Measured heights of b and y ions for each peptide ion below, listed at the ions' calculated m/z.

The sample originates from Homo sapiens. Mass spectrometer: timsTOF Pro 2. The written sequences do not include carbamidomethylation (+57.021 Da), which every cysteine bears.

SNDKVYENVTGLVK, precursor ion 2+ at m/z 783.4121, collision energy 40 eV
m/z=246.181; int=10000; id=y2
m/z=445.204; int=8901; id=b4
m/z=517.334; int=7471; id=y5
m/z=544.273; int=8569; id=b5
m/z=616.403; int=9121; id=y6
m/z=707.336; int=7251; id=b6
m/z=730.446; int=9448; id=y7
m/z=836.378; int=7031; id=b7
m/z=859.488; int=7363; id=y8
m/z=950.421; int=6592; id=b8
m/z=1022.552; int=5933; id=y9
m/z=1049.490; int=8682; id=b9
m/z=1121.620; int=5493; id=y10
m/z=1150.537; int=4175; id=b10
m/z=1249.715; int=3955; id=y11
m/z=1320.643; int=9561; id=b12

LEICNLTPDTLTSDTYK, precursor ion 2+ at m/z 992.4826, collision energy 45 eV
m/z=411.224; int=5835; id=y3
m/z=516.249; int=4807; id=b4
m/z=613.283; int=3589; id=y5
m/z=630.292; int=641; id=b5
m/z=714.330; int=6729; id=y6
m/z=743.376; int=3013; id=b6
m/z=827.415; int=2756; id=y7
m/z=844.423; int=5513; id=b7
m/z=928.462; int=3975; id=y8
m/z=1140.542; int=10000; id=y10
m/z=1241.590; int=5000; id=y11
m/z=1354.674; int=3911; id=y12
m/z=1371.682; int=3845; id=b12
m/z=1468.717; int=4167; id=y13

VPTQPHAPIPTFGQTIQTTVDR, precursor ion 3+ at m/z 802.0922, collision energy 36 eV
m/z=366.195; int=3350; id=b7 2+
m/z=416.730; int=3843; id=y7 2+
m/z=426.235; int=3152; id=b4
m/z=467.254; int=3103; id=y8 2+
m/z=471.264; int=6157; id=b9 2+
m/z=490.262; int=1626; id=y4
m/z=531.283; int=6108; id=y9 2+
m/z=570.314; int=4778; id=b11 2+
m/z=591.310; int=3398; id=y5
m/z=633.328; int=6060; id=y11 2+
m/z=643.848; int=2957; id=b12 2+
m/z=660.346; int=3103; id=b6
m/z=672.359; int=3743; id=b13 2+
m/z=719.368; int=10000; id=y6
m/z=731.383; int=5371; id=b7
m/z=732.378; int=7485; id=y13 2+
m/z=736.388; int=4631; id=b14 2+
m/z=786.912; int=3152; id=b15 2+
m/z=788.920; int=1232; id=y14 2+
m/z=832.452; int=3989; id=y7
m/z=843.454; int=8374; id=b16 2+
m/z=907.483; int=3989; id=b17 2+
m/z=933.500; int=6455; id=y8
m/z=941.495; int=7734; id=y17 2+
m/z=941.520; int=6206; id=b9
m/z=958.007; int=5073; id=b18 2+
m/z=1061.559; int=2661; id=y9
m/z=1104.574; int=3350; id=y20 2+
m/z=1118.580; int=4041; id=y10
m/z=1139.621; int=3350; id=b11
m/z=1153.100; int=3054; id=y21 2+
m/z=1265.648; int=2316; id=y11
m/z=1366.696; int=1478; id=y12
m/z=1463.749; int=5371; id=y13
m/z=1471.769; int=5322; id=b14

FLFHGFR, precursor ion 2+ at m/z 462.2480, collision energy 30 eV
m/z=379.209; int=6924; id=y3
m/z=408.228; int=4529; id=b3
m/z=516.268; int=7607; id=y4
m/z=663.336; int=10000; id=y5
m/z=776.420; int=7095; id=y6

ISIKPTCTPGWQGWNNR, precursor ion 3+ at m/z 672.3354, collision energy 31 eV
m/z=451.244; int=6113; id=b8 2+
m/z=557.763; int=7363; id=y9 2+
m/z=589.284; int=6113; id=y4
m/z=646.306; int=6665; id=y5
m/z=774.364; int=10000; id=y6
m/z=800.433; int=4514; id=b7
m/z=901.481; int=4792; id=b8
m/z=907.941; int=3611; id=y15 2+
m/z=920.944; int=6875; id=b16 2+
m/z=960.443; int=5137; id=y7
m/z=1017.465; int=5693; id=y8
m/z=1055.555; int=695; id=b10
m/z=1114.518; int=3193; id=y9